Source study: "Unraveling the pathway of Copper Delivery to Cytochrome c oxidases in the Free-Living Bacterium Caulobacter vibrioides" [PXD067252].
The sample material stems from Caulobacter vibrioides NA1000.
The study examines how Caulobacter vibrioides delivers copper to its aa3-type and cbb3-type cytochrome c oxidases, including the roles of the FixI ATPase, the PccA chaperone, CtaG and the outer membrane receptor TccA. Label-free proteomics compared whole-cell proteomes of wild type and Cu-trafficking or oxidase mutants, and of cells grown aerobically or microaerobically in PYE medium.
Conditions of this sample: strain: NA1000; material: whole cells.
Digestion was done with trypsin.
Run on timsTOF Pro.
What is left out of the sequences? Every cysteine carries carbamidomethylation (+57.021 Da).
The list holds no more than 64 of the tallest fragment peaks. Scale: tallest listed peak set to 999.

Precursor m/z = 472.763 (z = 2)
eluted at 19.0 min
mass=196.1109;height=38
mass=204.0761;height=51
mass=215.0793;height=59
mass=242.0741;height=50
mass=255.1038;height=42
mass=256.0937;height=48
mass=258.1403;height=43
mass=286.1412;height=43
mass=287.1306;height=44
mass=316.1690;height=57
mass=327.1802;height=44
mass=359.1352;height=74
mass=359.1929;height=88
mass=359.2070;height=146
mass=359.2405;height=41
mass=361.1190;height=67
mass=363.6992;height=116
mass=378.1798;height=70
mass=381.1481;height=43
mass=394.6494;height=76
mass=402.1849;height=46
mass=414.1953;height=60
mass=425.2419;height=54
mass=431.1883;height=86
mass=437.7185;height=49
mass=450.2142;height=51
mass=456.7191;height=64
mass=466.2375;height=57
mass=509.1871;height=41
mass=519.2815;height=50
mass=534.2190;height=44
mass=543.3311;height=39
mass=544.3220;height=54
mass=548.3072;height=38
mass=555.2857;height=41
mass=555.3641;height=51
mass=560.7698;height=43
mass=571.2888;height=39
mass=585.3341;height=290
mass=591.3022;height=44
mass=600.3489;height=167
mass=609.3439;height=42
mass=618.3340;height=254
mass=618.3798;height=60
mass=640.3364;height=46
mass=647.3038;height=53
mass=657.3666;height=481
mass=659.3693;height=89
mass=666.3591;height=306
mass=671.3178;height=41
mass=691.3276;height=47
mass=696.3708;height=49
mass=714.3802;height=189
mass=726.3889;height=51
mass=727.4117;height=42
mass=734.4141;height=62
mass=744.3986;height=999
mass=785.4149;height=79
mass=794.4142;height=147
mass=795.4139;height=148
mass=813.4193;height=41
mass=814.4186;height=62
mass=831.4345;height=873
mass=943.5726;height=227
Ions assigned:
359.2070	y3+ +SPR
543.3311	y5+ +AL
600.3489	y6+ +G
657.3666	y7+ +G
744.3986	y8+ +S
831.4345	y9+ +S
640.3364	y7-NH3+
726.3889	y8-H2O+
363.6992	y8-H2O++
813.4193	y9-H2O+
814.4186	y9-NH3+
Possible sequences:
1. ISSGGALSPR (high)
Modifications: none
Backbone bonds with an ion: 6 of 9
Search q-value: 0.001
Protein match: Glutamine-dependent NAD(+) synthetase (nadE, A0A0H3CE54)
Protein positions: 645-654
Protein's organism: Caulobacter vibrioides
Precursor neutral mass: 943.511 Da
Apparently also in the isolation window: CAEPELAR (2+, m/z 473.23): y3+ 359.2405, b3+ 361.1190, y5+ 585.3341, y6+ 714.3802, y7+ 785.4149